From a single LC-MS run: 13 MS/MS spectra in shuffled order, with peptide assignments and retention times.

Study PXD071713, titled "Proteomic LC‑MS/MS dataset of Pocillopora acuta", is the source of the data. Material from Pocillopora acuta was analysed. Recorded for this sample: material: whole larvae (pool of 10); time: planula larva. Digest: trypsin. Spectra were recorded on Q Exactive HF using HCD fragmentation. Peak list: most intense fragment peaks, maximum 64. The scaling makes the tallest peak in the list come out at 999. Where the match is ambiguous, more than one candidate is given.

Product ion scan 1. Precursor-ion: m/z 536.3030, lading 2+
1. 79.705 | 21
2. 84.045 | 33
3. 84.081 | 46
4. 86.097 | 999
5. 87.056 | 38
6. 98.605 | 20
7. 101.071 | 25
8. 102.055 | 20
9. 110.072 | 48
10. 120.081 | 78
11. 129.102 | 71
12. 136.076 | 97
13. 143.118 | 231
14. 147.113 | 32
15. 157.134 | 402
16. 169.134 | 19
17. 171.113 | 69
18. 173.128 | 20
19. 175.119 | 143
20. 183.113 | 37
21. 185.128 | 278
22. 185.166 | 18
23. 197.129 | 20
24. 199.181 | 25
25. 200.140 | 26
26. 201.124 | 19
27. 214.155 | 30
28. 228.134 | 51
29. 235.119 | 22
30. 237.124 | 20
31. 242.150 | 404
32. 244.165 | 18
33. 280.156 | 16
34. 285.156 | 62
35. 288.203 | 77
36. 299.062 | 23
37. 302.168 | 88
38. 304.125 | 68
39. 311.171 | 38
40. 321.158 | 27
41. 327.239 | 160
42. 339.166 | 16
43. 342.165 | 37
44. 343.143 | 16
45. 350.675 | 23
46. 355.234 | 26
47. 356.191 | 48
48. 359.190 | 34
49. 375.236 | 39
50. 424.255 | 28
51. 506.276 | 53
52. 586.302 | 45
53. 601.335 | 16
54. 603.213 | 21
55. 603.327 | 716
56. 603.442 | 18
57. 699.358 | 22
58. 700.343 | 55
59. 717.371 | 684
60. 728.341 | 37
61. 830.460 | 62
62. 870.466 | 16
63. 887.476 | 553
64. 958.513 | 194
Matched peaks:
ion	m/z
y(1)	175.12
y(2)	288.20
y(3)	375.24
y(4)	506.28
y(5)	603.33
y(5)(2+)	302.17
y(6)	717.37
y(6)(2+)	359.19
y(7)	830.46
y(8)	887.48
y(9)	958.51
b(2)	185.13
b(3)	242.15
b(4)	355.23
y(5)-NH3	586.30
y(6)-H2O	699.36
y(6)-NH3	700.34
y(6)-NH3(2+)	350.68
a(2)	157.13
a(3)	214.16
a(4)	327.24
GI-CO internal	143.12
GI internal	171.11
SL-CO internal	173.13
SL-H2O internal	183.11
IN-CO internal	200.14
SL internal	201.12
IN internal	228.13
GIN internal	285.16
NPM internal	343.14
AGIN internal	356.19
imm L/I	86.10
imm N	87.06
Peptide call: LAGINPMSLR
Posterior probability: 0.99
Alternatives: nothing close
RT (min): 32.4

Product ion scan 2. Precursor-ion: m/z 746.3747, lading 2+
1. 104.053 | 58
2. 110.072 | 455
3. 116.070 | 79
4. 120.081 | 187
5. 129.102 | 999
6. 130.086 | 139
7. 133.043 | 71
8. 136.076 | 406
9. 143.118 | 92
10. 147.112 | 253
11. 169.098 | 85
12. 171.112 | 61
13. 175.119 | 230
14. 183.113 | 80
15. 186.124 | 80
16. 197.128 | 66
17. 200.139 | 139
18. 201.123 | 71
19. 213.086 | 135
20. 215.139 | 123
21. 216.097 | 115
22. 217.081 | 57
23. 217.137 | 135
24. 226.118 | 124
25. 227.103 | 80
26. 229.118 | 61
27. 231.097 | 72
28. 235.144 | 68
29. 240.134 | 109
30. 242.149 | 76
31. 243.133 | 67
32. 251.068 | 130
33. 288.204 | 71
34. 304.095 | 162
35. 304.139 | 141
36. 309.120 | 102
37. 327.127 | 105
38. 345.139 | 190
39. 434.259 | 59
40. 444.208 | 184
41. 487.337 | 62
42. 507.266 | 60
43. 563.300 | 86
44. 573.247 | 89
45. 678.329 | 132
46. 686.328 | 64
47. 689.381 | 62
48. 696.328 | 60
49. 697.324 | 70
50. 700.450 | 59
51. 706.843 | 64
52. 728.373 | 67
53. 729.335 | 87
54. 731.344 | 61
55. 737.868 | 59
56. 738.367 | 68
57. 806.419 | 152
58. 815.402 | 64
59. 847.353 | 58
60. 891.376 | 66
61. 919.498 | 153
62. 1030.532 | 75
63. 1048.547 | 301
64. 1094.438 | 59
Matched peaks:
ion	m/z
y(1)	147.11
y(4)	434.26
y(5)	563.30
y(6)	678.33
y(7)	806.42
y(8)	919.50
y(9)	1048.55
b(2)	231.10
b(3)	345.14
b(4)	444.21
b(5)	573.25
b(6)	686.33
y(1)-H2O	129.10
y(1)-NH3	130.09
y(9)-H2O	1030.53
b(2)-H2O	213.09
b(3)-H2O	327.13
precursor-NH3(2+)	737.87
precursor-NH3(2+) iso1	738.37
Peptide call: (ac)-STNVEIKDESSLK
Posterior probability: 0.90
Alternatives: nothing close
RT (min): 22.5

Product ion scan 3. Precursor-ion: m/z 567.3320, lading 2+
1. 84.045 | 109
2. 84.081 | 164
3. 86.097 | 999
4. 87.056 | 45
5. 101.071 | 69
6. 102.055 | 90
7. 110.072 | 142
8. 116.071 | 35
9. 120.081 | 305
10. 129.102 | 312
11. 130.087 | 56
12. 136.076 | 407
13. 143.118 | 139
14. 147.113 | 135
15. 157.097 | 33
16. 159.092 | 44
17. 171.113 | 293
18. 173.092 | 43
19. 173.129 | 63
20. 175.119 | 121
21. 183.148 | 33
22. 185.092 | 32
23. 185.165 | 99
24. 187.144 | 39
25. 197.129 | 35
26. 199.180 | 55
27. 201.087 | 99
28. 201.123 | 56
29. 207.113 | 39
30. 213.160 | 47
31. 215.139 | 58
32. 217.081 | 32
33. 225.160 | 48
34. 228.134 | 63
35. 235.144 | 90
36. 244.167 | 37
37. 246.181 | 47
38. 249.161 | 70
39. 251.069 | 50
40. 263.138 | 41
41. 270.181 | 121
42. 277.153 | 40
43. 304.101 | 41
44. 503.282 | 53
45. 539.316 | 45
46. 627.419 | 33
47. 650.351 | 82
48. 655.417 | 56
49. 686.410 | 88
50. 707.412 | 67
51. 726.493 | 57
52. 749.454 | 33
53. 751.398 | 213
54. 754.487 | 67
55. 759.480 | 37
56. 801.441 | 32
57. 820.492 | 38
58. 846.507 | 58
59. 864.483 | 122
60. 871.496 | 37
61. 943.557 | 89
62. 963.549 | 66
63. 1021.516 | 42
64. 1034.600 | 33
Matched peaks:
ion	m/z
y(1)	147.11
y(2)	246.18
y(5)	503.28
y(6)	650.35
y(7)	751.40
y(8)	864.48
y(9)	963.55
b(2)	171.11
b(3)	270.18
y(1)-H2O	129.10
y(1)-NH3	130.09
a(2)	143.12
AE-CO internal	173.09
VI-CO internal	185.17
IT-CO internal	187.14
IT-H2O internal	197.13
AE internal	201.09
VI internal	213.16
IT internal	215.14
imm E-H2O	84.05
imm K-NH3	84.08
imm L/I	86.10
imm E	102.06
imm F	120.08
Peptide call: VAVITFGAEVK
Posterior probability: 0.99
Alternatives: nothing close
RT (min): 32.8

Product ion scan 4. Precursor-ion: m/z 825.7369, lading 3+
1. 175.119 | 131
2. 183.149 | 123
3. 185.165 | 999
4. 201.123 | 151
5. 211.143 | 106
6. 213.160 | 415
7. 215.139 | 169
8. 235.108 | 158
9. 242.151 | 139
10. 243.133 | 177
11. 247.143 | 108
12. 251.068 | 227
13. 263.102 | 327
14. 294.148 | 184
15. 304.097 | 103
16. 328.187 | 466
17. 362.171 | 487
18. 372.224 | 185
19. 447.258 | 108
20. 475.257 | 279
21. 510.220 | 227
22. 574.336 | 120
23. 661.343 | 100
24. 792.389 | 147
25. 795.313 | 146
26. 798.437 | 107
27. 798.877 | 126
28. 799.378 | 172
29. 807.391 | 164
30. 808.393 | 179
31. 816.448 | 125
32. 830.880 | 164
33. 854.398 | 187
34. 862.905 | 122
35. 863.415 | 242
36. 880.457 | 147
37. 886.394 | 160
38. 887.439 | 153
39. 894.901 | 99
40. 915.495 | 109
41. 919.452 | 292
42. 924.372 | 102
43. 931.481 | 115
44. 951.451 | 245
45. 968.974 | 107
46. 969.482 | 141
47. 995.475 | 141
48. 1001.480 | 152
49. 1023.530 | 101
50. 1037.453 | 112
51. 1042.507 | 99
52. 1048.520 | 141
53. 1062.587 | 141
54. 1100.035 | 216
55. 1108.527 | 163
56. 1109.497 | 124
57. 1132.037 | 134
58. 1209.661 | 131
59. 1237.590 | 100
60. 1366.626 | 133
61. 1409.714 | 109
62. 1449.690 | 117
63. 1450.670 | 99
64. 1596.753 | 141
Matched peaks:
ion	m/z
y(2)	294.15
y(4)	510.22
y(7)	880.46
y(8)	995.48
y(10)	1237.59
y(11)	1366.63
y(13)(2+)	830.88
y(14)(2+)	894.90
y(15)(2+)	951.45
y(18)(2+)	1132.04
b(2)	213.16
b(3)	328.19
b(4)	475.26
y(7)-CH4SO	816.45
y(7)-NH3	863.42
y(13)-CH4SO	1596.75
y(13)-CH4SO(2+)	798.88
y(14)-CH4SO(2+)	862.91
y(14)-NH3(2+)	886.39
y(15)-CH4SO(2+)	919.45
y(18)-CH4SO(2+)	1100.04
b(7)-NH3	798.44
a(2)	185.17
a(4)	447.26
VDF internal	362.17
y(13)-CH4SO(2+) iso1	799.38
Peptide call: LVDFVIQFM(ox)EEIDKEISEM(ox)K
Posterior probability: 0.99
Alternatives: nothing close
RT (min): 54.7

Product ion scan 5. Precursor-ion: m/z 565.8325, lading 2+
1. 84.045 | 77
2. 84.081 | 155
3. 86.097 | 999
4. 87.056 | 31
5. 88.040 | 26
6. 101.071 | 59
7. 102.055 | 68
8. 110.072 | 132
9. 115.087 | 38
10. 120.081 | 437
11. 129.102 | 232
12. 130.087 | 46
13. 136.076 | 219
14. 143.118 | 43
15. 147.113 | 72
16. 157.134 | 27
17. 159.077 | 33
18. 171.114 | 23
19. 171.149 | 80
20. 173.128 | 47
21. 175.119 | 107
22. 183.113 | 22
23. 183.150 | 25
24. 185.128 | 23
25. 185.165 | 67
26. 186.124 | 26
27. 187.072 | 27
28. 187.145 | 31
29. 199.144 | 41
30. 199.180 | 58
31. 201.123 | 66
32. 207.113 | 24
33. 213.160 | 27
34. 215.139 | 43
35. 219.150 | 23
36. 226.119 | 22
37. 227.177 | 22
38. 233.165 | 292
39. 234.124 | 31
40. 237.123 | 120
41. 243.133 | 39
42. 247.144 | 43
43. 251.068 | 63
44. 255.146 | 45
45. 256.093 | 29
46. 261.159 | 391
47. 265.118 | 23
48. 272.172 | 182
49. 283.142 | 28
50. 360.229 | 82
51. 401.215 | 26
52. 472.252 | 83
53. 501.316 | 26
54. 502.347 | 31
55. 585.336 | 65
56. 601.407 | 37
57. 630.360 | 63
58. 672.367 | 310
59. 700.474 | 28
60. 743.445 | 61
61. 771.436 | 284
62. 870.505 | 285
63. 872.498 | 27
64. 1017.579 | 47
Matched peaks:
ion	m/z
y(1)	175.12
y(2)	272.17
y(3)	401.22
y(4)	472.25
y(5)	585.34
y(6)	672.37
y(7)	771.44
y(8)	870.51
y(9)	1017.58
b(2)	261.16
b(3)	360.23
y(2)-NH3	255.15
a(2)	233.17
LA-CO internal	157.13
VV-CO internal	171.15
SL-CO internal	173.13
SL-H2O internal	183.11
LA internal	185.13
VV internal	199.14
SL internal	201.12
FV-CO internal	219.15
FV internal	247.14
imm E-H2O	84.05
imm L/I	86.10
imm E	102.06
imm F	120.08
Peptide call: IFVVSLAEPR
Posterior probability: 0.99
Alternatives: nothing close
RT (min): 36.0

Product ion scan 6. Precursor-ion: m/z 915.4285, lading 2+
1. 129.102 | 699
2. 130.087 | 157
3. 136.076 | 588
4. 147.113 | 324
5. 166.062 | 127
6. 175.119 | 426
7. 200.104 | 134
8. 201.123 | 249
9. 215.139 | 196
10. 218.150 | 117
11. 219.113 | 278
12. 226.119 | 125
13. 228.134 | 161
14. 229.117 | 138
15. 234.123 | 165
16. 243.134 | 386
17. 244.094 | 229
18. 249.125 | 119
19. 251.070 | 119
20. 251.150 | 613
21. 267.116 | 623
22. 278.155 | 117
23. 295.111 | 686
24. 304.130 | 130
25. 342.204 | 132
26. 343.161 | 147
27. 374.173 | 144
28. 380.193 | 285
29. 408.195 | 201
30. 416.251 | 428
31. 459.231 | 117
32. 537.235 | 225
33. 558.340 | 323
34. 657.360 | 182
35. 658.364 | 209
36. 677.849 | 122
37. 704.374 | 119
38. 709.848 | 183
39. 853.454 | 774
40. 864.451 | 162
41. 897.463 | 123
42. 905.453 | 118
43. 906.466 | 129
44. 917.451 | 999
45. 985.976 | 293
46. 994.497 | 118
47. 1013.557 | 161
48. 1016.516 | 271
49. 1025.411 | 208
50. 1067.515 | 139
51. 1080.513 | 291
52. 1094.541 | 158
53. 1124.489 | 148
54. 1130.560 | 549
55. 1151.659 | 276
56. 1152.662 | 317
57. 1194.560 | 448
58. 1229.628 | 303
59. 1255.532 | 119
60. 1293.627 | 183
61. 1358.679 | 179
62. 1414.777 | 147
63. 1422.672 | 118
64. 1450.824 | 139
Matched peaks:
ion	m/z
y(1)	175.12
y(5)	558.34
y(8)	917.45
y(8)(2+)	459.23
y(9)	1080.51
y(10)	1194.56
y(11)	1293.63
y(12)	1422.67
b(2)	295.11
b(3)	408.20
b(4)	537.24
y(8)-CH4SO	853.45
y(9)-CH4SO	1016.52
y(10)-CH4SO	1130.56
y(11)-CH4SO	1229.63
y(12)-CH4SO	1358.68
a(2)	267.12
LEV internal	342.20
EVN internal	343.16
MLE internal	374.17
imm Y	136.08
Peptide call: YMLEVNYPM(ox)DNGIVR
Posterior probability: 0.99
Alternatives: nothing close
RT (min): 34.4

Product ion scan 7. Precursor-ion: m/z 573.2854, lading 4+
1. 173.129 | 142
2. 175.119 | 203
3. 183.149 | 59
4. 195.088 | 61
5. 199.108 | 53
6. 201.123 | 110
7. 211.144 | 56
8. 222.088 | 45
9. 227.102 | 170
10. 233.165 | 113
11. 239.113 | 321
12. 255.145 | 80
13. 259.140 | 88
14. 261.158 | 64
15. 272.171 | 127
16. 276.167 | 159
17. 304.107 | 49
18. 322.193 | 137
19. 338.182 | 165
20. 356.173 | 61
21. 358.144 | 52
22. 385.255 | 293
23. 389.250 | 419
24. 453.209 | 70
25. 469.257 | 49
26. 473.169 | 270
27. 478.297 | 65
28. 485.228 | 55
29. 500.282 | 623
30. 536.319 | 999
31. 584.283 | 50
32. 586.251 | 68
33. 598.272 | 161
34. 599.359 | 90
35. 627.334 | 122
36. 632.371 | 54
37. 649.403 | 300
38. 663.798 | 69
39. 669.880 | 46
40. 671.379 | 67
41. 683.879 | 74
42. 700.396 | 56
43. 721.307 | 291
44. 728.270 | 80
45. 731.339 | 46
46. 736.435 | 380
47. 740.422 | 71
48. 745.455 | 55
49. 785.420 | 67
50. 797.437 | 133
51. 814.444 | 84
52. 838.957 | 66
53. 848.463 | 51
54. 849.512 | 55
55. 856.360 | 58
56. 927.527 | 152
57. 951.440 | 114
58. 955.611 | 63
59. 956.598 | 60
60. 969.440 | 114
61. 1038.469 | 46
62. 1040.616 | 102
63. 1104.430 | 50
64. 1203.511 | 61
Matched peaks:
ion	m/z
y(1)	175.12
y(2)	276.17
y(3)	389.25
y(4)	536.32
y(5)	649.40
y(6)	736.44
y(7)	849.51
b(2)	239.11
b(3)	338.18
b(4)	453.21
b(6)	728.27
b(7)	856.36
b(8)	969.44
b(8)(2+)	485.23
b(9)(3+)	356.17
b(10)(2+)	598.27
b(11)(2+)	663.80
b(12)(2+)	721.31
b(16)(2+)	951.44
y(2)-NH3	259.14
y(5)-NH3	632.37
LS-CO internal	173.13
LP-CO internal	183.15
PE-CO internal	199.11
LS internal	201.12
LP internal	211.14
PE internal	227.10
LF-CO internal	233.17
LF internal	261.16
PEM internal	358.14
PEMD internal	473.17
PEMDL internal	586.25
Peptide call: THVDC(cam)DKLPEMDLSLFITR
Posterior probability: 0.99
Alternatives: nothing close
RT (min): 40.8

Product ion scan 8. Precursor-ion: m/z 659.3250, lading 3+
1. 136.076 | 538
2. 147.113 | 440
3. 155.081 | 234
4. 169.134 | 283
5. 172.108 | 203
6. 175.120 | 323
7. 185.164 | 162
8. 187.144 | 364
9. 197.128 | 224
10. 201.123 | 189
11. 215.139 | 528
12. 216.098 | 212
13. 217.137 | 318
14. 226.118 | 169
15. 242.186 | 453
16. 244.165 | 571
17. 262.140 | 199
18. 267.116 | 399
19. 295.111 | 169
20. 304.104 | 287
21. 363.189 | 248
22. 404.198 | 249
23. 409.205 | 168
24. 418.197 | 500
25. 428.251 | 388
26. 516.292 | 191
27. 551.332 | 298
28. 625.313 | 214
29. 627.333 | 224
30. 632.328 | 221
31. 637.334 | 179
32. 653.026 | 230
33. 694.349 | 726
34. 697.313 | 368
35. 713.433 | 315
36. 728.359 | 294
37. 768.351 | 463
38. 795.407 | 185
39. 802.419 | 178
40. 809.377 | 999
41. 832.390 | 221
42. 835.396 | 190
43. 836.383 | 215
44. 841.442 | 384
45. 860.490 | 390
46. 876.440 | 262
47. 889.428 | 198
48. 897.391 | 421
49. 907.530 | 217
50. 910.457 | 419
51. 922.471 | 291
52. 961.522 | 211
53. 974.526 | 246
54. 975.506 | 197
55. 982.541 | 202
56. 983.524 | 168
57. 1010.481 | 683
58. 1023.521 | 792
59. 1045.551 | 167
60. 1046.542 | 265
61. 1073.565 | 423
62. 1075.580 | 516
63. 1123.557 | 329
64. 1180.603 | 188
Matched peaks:
ion	m/z
y(1)	147.11
y(2)	262.14
y(3)	409.21
y(7)	697.31
y(8)	768.35
y(9)	897.39
y(10)	1010.48
y(11)	1123.56
y(16)(2+)	832.39
b(8)-H2O	835.40
b(8)-NH3	836.38
b(8)-H2O(2+)	418.20
a(2)	172.11
Peptide call: QALTNMGHILEAGGSSFDK
Posterior probability: 0.99
Alternatives: nothing close
RT (min): 32.8

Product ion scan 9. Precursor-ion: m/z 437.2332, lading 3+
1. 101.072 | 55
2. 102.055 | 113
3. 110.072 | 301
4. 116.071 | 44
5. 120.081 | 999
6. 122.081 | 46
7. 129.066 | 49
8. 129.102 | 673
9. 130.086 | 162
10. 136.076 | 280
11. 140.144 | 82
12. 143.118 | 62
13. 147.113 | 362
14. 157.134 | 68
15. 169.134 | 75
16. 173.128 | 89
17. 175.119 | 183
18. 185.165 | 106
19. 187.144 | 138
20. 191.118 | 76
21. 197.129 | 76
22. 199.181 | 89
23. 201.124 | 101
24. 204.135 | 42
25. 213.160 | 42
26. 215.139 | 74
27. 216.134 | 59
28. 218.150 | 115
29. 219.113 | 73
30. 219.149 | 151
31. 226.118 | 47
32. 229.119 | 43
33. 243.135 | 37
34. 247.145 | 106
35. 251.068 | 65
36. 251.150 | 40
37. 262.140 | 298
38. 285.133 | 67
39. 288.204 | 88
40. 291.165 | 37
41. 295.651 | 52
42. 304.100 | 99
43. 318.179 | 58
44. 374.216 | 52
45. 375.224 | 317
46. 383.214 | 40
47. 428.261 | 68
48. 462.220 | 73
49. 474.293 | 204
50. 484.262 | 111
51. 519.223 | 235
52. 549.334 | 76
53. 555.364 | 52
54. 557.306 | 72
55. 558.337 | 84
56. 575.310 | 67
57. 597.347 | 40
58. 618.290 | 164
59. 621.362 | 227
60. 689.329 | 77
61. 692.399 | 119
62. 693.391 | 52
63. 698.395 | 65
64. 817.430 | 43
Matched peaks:
ion	m/z
y(1)	147.11
y(2)	262.14
y(3)	375.22
y(4)	474.29
y(5)	621.36
y(6)	692.40
b(2)	216.13
b(5)	519.22
b(6)	618.29
b(7)	689.33
y(1)-H2O	129.10
y(1)-NH3	130.09
VAF internal	318.18
imm F	120.08
Peptide call: SKGMDVAFVIDK
Posterior probability: 0.99
Alternatives: nothing close
RT (min): 29.8

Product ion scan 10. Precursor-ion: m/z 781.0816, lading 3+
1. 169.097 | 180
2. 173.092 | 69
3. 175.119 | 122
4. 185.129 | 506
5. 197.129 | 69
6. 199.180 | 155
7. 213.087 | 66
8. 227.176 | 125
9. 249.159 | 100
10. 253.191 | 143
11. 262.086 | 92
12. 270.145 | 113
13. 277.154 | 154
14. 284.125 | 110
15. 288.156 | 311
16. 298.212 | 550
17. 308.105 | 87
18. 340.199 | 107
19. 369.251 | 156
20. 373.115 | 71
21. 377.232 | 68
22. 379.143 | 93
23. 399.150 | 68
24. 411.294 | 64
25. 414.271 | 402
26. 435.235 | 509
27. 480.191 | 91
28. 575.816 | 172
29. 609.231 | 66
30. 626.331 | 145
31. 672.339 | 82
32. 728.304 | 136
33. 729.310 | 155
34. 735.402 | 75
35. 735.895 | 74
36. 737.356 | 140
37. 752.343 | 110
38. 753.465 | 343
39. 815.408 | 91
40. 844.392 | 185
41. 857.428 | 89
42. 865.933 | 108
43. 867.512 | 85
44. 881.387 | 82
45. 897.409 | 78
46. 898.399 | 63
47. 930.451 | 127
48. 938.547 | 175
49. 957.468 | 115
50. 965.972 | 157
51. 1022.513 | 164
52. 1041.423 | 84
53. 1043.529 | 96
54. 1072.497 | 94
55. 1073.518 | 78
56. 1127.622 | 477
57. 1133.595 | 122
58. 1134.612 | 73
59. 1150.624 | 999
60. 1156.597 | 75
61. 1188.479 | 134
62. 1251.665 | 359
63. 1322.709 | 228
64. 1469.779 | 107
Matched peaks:
ion	m/z
y(4)	414.27
y(7)	753.47
y(7)(2+)	377.23
y(8)	867.51
y(9)	938.55
y(11)	1150.62
y(11)(2+)	575.82
y(12)	1251.67
y(13)	1322.71
y(14)	1469.78
y(15)(2+)	815.41
y(16)(2+)	865.93
y(17)(2+)	930.45
y(18)(2+)	965.97
y(19)(2+)	1022.51
b(2)	185.13
b(3)	298.21
b(4)	411.29
y(11)-NH3	1133.60
y(16)-NH3(2+)	857.43
y(18)-NH3(2+)	957.47
AT internal	173.09
IL-CO internal	199.18
PD internal	213.09
IL internal	227.18
TC(cam) internal	262.09
ATP internal	270.15
PDA internal	284.13
C(cam)F internal	308.11
PNK internal	340.20
AILA internal	369.25
C(cam)FA internal	379.14
TC(cam)FA internal	480.19
Peptide call: LAILAETC(cam)FATPDANPNKPGLK
Posterior probability: 0.99
Alternatives: nothing close
RT (min): 34.4

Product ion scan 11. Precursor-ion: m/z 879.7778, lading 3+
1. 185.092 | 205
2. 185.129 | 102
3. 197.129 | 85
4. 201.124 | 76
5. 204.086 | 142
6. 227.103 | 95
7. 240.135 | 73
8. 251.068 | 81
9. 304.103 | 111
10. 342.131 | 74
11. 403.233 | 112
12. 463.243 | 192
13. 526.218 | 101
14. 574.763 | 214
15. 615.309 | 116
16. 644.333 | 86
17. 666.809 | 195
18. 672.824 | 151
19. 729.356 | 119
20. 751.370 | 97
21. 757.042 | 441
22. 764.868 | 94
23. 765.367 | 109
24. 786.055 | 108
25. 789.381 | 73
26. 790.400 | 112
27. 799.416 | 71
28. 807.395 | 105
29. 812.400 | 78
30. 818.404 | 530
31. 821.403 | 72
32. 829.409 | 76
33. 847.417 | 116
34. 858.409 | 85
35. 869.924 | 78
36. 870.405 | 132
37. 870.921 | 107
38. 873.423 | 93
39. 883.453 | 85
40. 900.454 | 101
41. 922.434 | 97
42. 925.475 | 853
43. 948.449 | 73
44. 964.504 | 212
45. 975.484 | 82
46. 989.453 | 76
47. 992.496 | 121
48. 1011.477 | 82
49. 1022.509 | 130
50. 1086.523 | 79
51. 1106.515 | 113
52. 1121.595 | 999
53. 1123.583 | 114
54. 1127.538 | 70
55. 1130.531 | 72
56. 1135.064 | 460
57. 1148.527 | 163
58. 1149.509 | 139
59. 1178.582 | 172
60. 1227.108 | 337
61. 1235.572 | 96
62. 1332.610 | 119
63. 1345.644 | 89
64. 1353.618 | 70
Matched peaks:
ion	m/z
y(3)	403.23
y(5)	615.31
y(6)	729.36
y(8)	925.48
y(8)(2+)	463.24
y(10)	1121.60
y(14)(2+)	790.40
y(17)(2+)	964.50
y(19)(2+)	1086.52
y(20)(2+)	1135.06
y(21)(2+)	1178.58
y(21)(3+)	786.06
y(22)(2+)	1227.11
y(22)(3+)	818.40
b(2)	185.13
b(15)(2+)	807.40
PS internal	185.09
PV internal	197.13
PE internal	227.10
PED internal	342.13
PSPED internal	526.22
Peptide call: ALPSPEDYGKDNTKPVPVNPDVER
Posterior probability: 0.99
Alternatives: nothing close
RT (min): 25.8

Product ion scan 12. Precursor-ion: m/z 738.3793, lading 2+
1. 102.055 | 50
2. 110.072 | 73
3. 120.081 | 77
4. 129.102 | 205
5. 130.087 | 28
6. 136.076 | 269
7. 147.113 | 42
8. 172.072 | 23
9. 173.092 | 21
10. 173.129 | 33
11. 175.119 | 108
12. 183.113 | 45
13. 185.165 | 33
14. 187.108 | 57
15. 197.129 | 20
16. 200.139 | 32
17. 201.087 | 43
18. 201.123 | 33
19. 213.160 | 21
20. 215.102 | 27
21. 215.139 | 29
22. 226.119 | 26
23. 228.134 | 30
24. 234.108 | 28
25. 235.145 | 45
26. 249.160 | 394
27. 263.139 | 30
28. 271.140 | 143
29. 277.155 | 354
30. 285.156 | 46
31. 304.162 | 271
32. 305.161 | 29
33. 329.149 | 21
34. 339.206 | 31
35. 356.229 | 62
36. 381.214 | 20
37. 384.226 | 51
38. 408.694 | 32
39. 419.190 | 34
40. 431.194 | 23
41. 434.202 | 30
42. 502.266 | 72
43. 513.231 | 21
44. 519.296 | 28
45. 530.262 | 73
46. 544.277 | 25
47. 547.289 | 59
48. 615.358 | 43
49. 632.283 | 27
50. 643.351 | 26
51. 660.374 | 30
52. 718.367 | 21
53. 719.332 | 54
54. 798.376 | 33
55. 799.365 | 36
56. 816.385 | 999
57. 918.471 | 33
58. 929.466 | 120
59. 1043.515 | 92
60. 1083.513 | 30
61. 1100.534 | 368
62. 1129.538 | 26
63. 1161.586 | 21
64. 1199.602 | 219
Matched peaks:
ion	m/z
y(1)	175.12
y(2)	304.16
y(3)	419.19
y(6)	719.33
y(7)	816.39
y(7)(2+)	408.69
y(8)	929.47
y(9)	1043.52
y(10)	1100.53
y(11)	1199.60
b(2)	277.16
b(5)	547.29
b(6)	660.37
y(7)-H2O	798.38
y(7)-NH3	799.37
y(10)-NH3	1083.51
b(5)-NH3	530.26
b(6)-NH3	643.35
a(2)	249.16
a(5)	519.30
GN internal	172.07
VD-CO internal	187.11
NL-CO internal	200.14
VD internal	215.10
NL internal	228.13
YV-CO internal	235.15
YV internal	263.14
VGN internal	271.14
GNL internal	285.16
VGNL internal	384.23
YVGN internal	434.20
PSNVD internal	513.23
imm E	102.06
imm Y	136.08
Peptide call: IYVGNLPSNVDER
Posterior probability: 0.99
Alternatives: nothing close
RT (min): 27.7

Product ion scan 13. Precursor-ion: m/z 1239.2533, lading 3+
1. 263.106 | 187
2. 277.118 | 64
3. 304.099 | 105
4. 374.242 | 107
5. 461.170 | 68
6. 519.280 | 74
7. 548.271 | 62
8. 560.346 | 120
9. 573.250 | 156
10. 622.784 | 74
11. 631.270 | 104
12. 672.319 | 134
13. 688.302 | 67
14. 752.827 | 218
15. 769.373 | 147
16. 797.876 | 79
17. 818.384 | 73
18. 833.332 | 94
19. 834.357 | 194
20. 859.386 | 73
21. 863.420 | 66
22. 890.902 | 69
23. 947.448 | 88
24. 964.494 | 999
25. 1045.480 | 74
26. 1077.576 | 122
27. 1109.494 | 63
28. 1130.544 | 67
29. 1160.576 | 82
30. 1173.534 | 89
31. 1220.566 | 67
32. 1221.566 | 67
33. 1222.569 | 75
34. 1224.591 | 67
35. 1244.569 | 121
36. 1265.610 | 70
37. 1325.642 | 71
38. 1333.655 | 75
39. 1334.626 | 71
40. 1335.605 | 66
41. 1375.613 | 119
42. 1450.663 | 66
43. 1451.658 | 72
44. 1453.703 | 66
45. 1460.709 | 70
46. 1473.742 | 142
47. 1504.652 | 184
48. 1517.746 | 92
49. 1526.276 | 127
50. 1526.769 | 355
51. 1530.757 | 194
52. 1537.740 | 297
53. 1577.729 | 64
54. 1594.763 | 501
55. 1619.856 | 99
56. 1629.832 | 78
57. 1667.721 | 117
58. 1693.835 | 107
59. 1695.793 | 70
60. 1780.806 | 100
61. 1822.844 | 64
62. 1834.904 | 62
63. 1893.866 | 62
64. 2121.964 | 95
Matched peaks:
ion	m/z
y(3)	374.24
y(5)	560.35
y(8)	964.49
y(9)	1077.58
y(10)	1224.59
y(11)	1325.64
y(13)	1537.74
y(13)(2+)	769.37
y(14)	1594.76
y(14)(2+)	797.88
y(15)	1693.84
y(16)	1822.84
b(5)	573.25
b(6)	672.32
b(10)	1173.53
b(11)	1244.57
b(11)(2+)	622.78
b(12)	1375.61
b(12)(2+)	688.30
b(13)	1504.65
b(13)(2+)	752.83
b(14)	1667.72
b(14)(2+)	834.36
b(15)	1780.81
b(15)(2+)	890.90
b(16)	1893.87
b(16)(2+)	947.45
b(18)	2121.96
y(13)-CH4SO	1473.74
y(14)-CH4SO	1530.76
y(14)-NH3	1577.73
y(15)-CH4SO	1629.83
EEAM internal	461.17
EYLL internal	519.28
Peptide call: SNEELVKDEEAMEYLLEVGPDTM(ox)IPC(cam)FSVNLK
Posterior probability: 0.99
Alternatives: nothing close
RT (min): 52.3